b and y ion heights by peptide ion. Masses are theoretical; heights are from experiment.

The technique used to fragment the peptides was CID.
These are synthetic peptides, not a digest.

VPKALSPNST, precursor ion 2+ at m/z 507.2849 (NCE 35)
197.128/6 <b2>
207.098/5 <y2>
298.692/4 <b6^2+>
321.140/4 <y3>
325.223/8 <b3>
347.218/1 <b7^2+>
396.261/5 <b4>
404.240/6 <b8^2+>
418.193/39 <y4>
447.756/38 <b9^2+>
457.751/100 <y9^2+>
596.377/45 <b6>
618.309/2 <y6>
689.346/7 <y7>
693.429/2 <b7>
807.472/20 <b8>
817.441/14 <y8>
894.504/4 <b9>
914.494/8 <y9>

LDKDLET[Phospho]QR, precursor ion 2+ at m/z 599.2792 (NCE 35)
175.119/6 <y1>
229.118/3 <b2>
293.166/1 <b5^2+>
303.178/48 <y2>
357.213/9 <b3>
448.194/1 <b7^2+>
472.240/33 <b4>
484.192/36 <y3>
485.224/100 <y7^2+>
512.223/3 <b8^2+>
542.737/24 <y8^2+>
585.324/28 <b5>
613.234/12 <y4>
714.367/39 <b6>
726.318/29 <y5>
841.345/45 <y6>
895.381/2 <b7>
969.440/4 <y7>
1023.439/6 <b8>

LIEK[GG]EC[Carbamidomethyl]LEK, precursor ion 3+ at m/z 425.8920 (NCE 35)
147.113/3 <y1>
227.175/23 <b2>
275.139/1 <y4^2+>
276.155/3 <y2>
299.682/2 <b4^2+>
339.660/2 <y5^2+>
356.218/3 <b3>
364.203/3 <b5^2+>
389.239/9 <y3>
444.218/3 <b6^2+>
460.729/12 <y6^2+>
500.760/3 <b7^2+>
525.250/100 <y7^2+>
549.270/9 <y4>
565.282/3 <b8^2+>
581.792/47 <y8^2+>
598.356/2 <b4>
678.313/5 <y5>

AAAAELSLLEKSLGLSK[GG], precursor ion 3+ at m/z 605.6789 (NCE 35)
214.119/2 <b3>
261.156/1 <y1>
285.156/1 <b4>
348.188/5 <y2>
414.198/1 <b5>
461.272/1 <y3>
518.293/5 <y4>
527.282/1 <b6>
544.819/1 <y9^2+>
631.377/1 <y5>
644.877/6 <y11^2+>
677.882/2 <b14^2+>
701.419/6 <y12^2+>
718.409/1 <y6>
734.424/2 <b15^2+>
765.940/20 <y13^2+>
777.940/2 <b16^2+>
801.459/19 <y14^2+>
836.978/100 <y15^2+>
872.496/5 <y16^2+>

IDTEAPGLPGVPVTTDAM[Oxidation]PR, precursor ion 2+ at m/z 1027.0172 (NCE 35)
490.244/2 <y4>
530.246/3 <b5>
580.292/1 <y11^2+>
605.271/1 <y5>
627.298/2 <b6>
628.819/6 <y12^2+>
684.320/5 <b7>
685.361/2 <y13^2+>
706.319/2 <y6>
762.398/47 <y15^2+>
797.404/48 <b8>
797.917/22 <y16^2+>
807.367/5 <y7>
862.438/3 <y17^2+>
894.457/5 <b9>
906.435/1 <y8>
912.962/5 <y18^2+>
951.478/4 <b10>
970.475/3 <y19^2+>
1003.488/56 <y9>
1050.547/20 <b11>
1102.556/3 <y10>
1159.578/3 <y11>
1246.668/3 <b13>
1256.630/100 <y12>
1347.715/1 <b14>
1369.714/3 <y13>
1426.736/2 <y14>
1523.789/17 <y15>
1594.826/2 <y16>
1781.863/1 <b18>

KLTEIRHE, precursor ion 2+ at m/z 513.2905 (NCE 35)
242.186/11 <b2>
277.656/1 <y4^2+>
285.119/10 <y2>
342.177/3 <y5^2+>
343.234/4 <b3>
392.701/12 <y6^2+>
439.764/51 <b7^2+>
441.220/15 <y3>
449.243/46 <y7^2+>
472.277/9 <b4>
554.305/28 <y4>
585.361/2 <b5>
683.347/17 <y5>
741.462/7 <b6>
784.395/100 <y6>
878.521/4 <b7>
897.479/40 <y7>

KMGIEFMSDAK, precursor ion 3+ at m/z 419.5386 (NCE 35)
130.575/14 <b2^2+>
147.113/11 <y1>
159.086/4 <b3^2+>
210.608/2 <y4^2+>
215.628/3 <b4^2+>
218.150/59 <y2>
260.143/5 <b2>
276.128/20 <y5^2+>
280.149/28 <b5^2+>
317.164/2 <b3>
333.177/10 <y3>
349.663/82 <y6^2+>
353.683/25 <b6^2+>
414.184/100 <y7^2+>
420.209/1 <y4>
430.248/28 <b4>
462.720/5 <b8^2+>
470.726/2 <y8^2+>
499.237/9 <y9^2+>
520.233/7 <b9^2+>
551.249/47 <y5>
555.752/7 <b10^2+>
559.291/54 <b5>
564.757/26 <y10^2+>
698.318/28 <y6>
706.359/18 <b6>
837.400/1 <b7>

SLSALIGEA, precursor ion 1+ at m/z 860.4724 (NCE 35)
359.193/2 <b4>
389.203/5 <y4>
472.277/24 <b5>
502.287/7 <y5>
573.324/5 <y6>
585.361/54 <b6>
642.382/20 <b7>
660.356/8 <y7>
771.425/100 <b8>

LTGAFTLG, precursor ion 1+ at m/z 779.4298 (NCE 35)
343.198/2 <b4>
437.239/9 <y4>
490.266/36 <b5>
565.298/4 <y6>
591.314/38 <b6>
666.346/11 <y7>
704.398/100 <b7>

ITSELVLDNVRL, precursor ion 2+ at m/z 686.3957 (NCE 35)
215.139/3 <b2>
288.203/32 <y2>
387.271/12 <y3>
431.214/18 <b4>
471.293/1 <y8^2+>
501.314/25 <y4>
544.298/25 <b5>
579.330/13 <y10^2+>
616.341/84 <y5>
620.848/96 <b11^2+>
629.854/12 <y11^2+>
643.366/59 <b6>
729.425/100 <y6>
756.450/38 <b7>
828.494/55 <y7>
871.477/17 <b8>
941.578/17 <y8>
985.520/8 <b9>
1070.620/5 <y9>
1084.589/25 <b10>
1157.652/19 <y10>
1258.700/2 <y11>

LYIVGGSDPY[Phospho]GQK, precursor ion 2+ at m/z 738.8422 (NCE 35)
277.155/29 <b2>
332.193/2 <y3>
390.239/31 <b3>
489.307/15 <b4>
494.692/2 <y9^2+>
544.226/8 <y10^2+>
546.329/9 <b5>
575.223/3 <y4>
600.768/31 <y11^2+>
603.350/4 <b6>
672.275/38 <y5>
682.300/5 <y12^2+>
690.382/9 <b7>
787.302/18 <y6>
805.409/19 <b8>
874.334/10 <y7>
931.356/35 <y8>
988.377/100 <y9>
1087.446/50 <y10>
1145.491/3 <b10>
1200.530/11 <y11>
1330.572/5 <b12>

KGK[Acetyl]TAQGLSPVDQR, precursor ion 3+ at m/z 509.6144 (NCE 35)
303.178/28 <y2>
307.666/50 <y5^2+>
328.690/3 <b6^2+>
351.182/34 <y6^2+>
356.229/1 <b3>
357.201/5 <b7^2+>
407.725/3 <y7^2+>
413.743/45 <b8^2+>
418.204/8 <y3>
436.235/3 <y8^2+>
457.277/100 <b4>
500.265/11 <y9^2+>
517.273/4 <y4>
528.314/2 <b5>
555.319/3 <b11^2+>
612.833/19 <b12^2+>
614.326/93 <y5>
656.373/6 <b6>
701.358/52 <y6>
713.394/5 <b7>
814.442/2 <y7>
826.478/18 <b8>
871.463/4 <y8>
913.510/18 <b9>

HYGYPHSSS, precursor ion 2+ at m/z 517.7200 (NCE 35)
193.082/3 <y2>
257.616/2 <y5^2+>
261.111/1 <b4^2+>
280.114/4 <y3>
301.130/52 <b2>
309.637/1 <b5^2+>
339.148/3 <y6^2+>
358.151/4 <b3>
367.659/4 <y7^2+>
378.167/60 <b6^2+>
417.173/10 <y4>
421.683/100 <b7^2+>
449.190/9 <y8^2+>
465.199/49 <b8^2+>
521.214/5 <b4>
618.267/15 <b5>
677.289/11 <y6>
734.310/53 <y7>
755.326/23 <b6>
842.358/3 <b7>
897.374/27 <y8>
929.390/1 <b8>